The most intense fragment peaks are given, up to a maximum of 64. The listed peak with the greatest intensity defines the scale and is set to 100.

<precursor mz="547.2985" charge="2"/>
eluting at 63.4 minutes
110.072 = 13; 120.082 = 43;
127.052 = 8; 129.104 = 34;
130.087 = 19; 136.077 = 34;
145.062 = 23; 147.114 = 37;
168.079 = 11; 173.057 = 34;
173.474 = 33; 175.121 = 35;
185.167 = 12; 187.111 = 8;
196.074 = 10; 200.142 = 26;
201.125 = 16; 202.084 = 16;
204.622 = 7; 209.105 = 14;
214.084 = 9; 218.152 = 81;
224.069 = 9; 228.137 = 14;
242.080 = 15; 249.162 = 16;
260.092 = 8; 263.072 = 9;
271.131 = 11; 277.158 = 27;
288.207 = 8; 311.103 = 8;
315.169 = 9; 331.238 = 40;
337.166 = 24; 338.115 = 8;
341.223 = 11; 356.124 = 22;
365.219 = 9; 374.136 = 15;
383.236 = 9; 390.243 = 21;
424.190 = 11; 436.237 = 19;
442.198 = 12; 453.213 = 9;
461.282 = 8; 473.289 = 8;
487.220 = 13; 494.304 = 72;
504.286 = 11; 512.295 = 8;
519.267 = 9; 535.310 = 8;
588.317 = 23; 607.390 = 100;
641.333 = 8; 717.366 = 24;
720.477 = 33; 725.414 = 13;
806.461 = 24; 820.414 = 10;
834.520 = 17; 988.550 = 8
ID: DGSNIIYIAK
Chance of being right: 0.99
Calculated monoisotopic mass: 1092.5815 Da | Precursor mass error: +0.8 ppm | Explained intensity: 61% | Bonds covered: 8 of 9 | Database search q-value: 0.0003 | From protein: J domain-containing protein (A0A4X1UPE2) | Location: 246-255 | Protein's organism: Sus scrofa | Stretches of unproven order: D1-G2
Marked peaks: y1 at 147.114; y2 at 218.152; y3 at 331.238; y4 at 494.304; y5 at 607.390; y6 at 720.477; y7 at 834.520; y8(2+) at 461.282; b2 at 173.057; b3 at 260.092; b4 at 374.136; b5 at 487.220; y1-H2O at 129.104; y1-NH3 at 130.087; y2-H2O at 200.142; y2-NH3 at 201.125; b3-H2O at 242.080; b4-H2O at 356.124; a2 at 145.062; SN internal at 202.084; NI internal at 228.137; IY-CO internal at 249.162; IY internal at 277.158; SNI internal at 315.169; NII internal at 341.223; IIY internal at 390.243; NIIY internal at 504.286; immonium Y at 136.077

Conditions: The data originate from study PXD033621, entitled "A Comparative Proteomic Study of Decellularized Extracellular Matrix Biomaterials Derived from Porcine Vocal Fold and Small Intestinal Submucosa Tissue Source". This sample is of Sus scrofa origin. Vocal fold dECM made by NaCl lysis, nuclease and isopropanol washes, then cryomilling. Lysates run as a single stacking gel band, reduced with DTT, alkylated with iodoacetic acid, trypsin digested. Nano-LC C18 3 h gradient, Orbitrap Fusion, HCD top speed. The sample: material: small intestinal submucosa; treatment: decellularized (commercial). Proteins were cut into peptides with trypsin. The instrument in this experiment was Orbitrap Fusion.